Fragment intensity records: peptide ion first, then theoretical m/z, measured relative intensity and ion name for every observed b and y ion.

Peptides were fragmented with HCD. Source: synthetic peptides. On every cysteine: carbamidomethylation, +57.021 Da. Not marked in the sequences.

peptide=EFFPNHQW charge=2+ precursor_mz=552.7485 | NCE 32
205.097:28.00 y1
277.118:62.99 b2
333.156:16.00 y2
341.159:48.00 y5(2+)
414.693:14.00 y6(2+)
470.215:37.99 y3
584.258:18.01 y4
681.310:100.00 y5
828.379:33.01 y6
975.447:2.00 y7

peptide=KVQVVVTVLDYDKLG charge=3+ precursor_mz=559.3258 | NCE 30
189.123:8.00 y2
277.687:4.00 b5(2+)
317.218:20.00 y3
356.229:4.00 b3
377.745:15.99 b7(2+)
412.213:15.99 y7(2+)
432.245:24.00 y4
455.298:20.00 b4
554.366:44.00 b5
595.309:47.99 y5
653.434:47.99 b6
710.336:100.00 y6
754.482:63.97 b7
823.420:63.97 y7
853.551:63.97 b8
922.488:8.00 y8
966.635:4.00 b9
1023.536:4.00 y9
1081.662:8.00 b10

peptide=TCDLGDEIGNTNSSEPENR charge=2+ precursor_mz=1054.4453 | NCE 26
175.119:5.00 y1
262.086:8.00 b2
289.162:9.00 y2
377.113:18.99 b3
490.197:12.00 b4
515.257:100.00 y4
547.218:4.00 b5
644.300:12.00 y5
662.245:12.00 b6
731.332:14.00 y6
791.288:20.00 b7
818.364:15.00 y7
866.393:8.00 y16(2+)
904.372:30.00 b8
923.906:3.00 y17(2+)
932.407:18.01 y8
961.393:5.00 b9
1033.454:17.00 y9
1075.436:5.00 b10
1147.497:11.00 y10
1176.484:5.00 b11
1204.519:66.99 y11
1290.527:4.00 b12
1317.603:18.99 y12
1377.559:3.00 b13
1446.646:7.00 y13
1561.672:5.00 y14
1593.633:10.00 b15
1618.694:9.00 y15

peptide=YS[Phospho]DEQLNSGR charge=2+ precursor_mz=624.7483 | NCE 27
175.119:6.00 y1
232.140:16.00 y2
319.172:37.99 y3
337.683:3.00 y6(2+)
433.215:93.02 y4
446.096:2.00 b3
546.299:100.00 y5
575.138:5.00 b4
674.358:68.02 y6
703.197:2.00 b5
803.401:50.00 y7
918.428:33.01 y8
1085.426:14.00 y9

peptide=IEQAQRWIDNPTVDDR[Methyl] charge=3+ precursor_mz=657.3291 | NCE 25
189.135:8.00 y1
243.134:39.99 b2
304.162:20.00 y2
358.682:52.98 y6(2+)
363.698:4.00 b6(2+)
371.193:14.00 b3
415.704:8.00 y7(2+)
419.188:12.00 y3
442.230:6.00 b4
456.738:15.00 b7(2+)
513.280:7.00 b8(2+)
518.257:18.01 y4
570.288:2.00 b5
570.793:13.00 b9(2+)
619.305:29.00 y5
627.815:13.00 b10(2+)
700.849:14.00 y11(2+)
716.357:58.98 y6
726.389:8.00 b6
764.879:20.00 y12(2+)
800.397:48.00 y13(2+)
830.400:20.00 y7
864.427:100.00 y14(2+)
912.469:14.00 b7
928.948:30.00 y15(2+)
945.427:30.00 y8
1025.553:10.00 b8
1058.511:3.00 y9
1140.580:14.00 b9
1254.623:20.00 b10

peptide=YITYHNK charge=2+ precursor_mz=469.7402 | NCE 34
147.113:15.00 y1
261.156:30.00 y2
277.155:16.00 b2
331.666:3.00 y5(2+)
378.202:2.00 b3
388.208:2.00 y6(2+)
398.215:66.99 y3
561.278:18.01 y4
662.326:100.00 y5
775.410:18.99 y6

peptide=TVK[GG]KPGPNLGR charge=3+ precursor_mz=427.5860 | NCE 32
175.119:2.00 y1
201.123:6.00 b2
232.140:3.00 y2
278.664:3.00 y5(2+)
345.224:4.00 y3
355.701:8.00 y7(2+)
419.748:13.00 y8(2+)
443.261:1.00 b3
459.267:4.00 y4
525.309:1.00 b9(2+)
540.817:13.00 y9(2+)
556.320:6.00 y5
590.352:2.00 y10(2+)
613.342:10.00 y6
710.394:100.00 y7
838.489:6.00 y8

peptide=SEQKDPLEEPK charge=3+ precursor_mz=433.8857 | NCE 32
147.113:10.00 y1
217.082:21.00 b2
244.166:100.00 y2
294.635:6.00 b5(2+)
343.161:5.00 b6(2+)
345.140:5.00 b3
356.697:10.00 y6(2+)
373.208:6.00 y3
473.235:3.00 b4
478.258:3.00 y8(2+)
502.251:35.01 y4
588.262:28.00 b5
615.335:12.00 y5
685.315:8.00 b6
712.388:31.01 y6
798.399:1.00 b7
827.415:9.00 y7
955.509:1.00 y8

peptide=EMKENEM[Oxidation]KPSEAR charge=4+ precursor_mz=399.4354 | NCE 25
175.119:11.00 y1
246.156:79.98 y2
280.145:24.00 y5(2+)
321.824:4.00 y8(3+)
344.193:37.01 y6(2+)
359.838:3.00 y9(3+)
375.199:31.01 y3
417.711:62.99 y7(2+)
445.550:33.01 y11(3+)
462.231:31.01 y4
482.232:9.00 y8(2+)
489.231:11.00 y12(3+)
539.253:12.00 y9(2+)
559.283:100.00 y5
603.775:8.00 y10(2+)
632.271:4.00 b5
687.378:7.00 y6

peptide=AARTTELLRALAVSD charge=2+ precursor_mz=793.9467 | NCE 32
221.077:39.99 y2
299.183:39.99 b3
506.799:39.99 b9(2+)
630.321:39.99 b6
634.378:39.99 b12(2+)
683.912:60.01 b13(2+)
727.428:100.00 b14(2+)
957.573:39.99 y9
1288.711:39.99 y12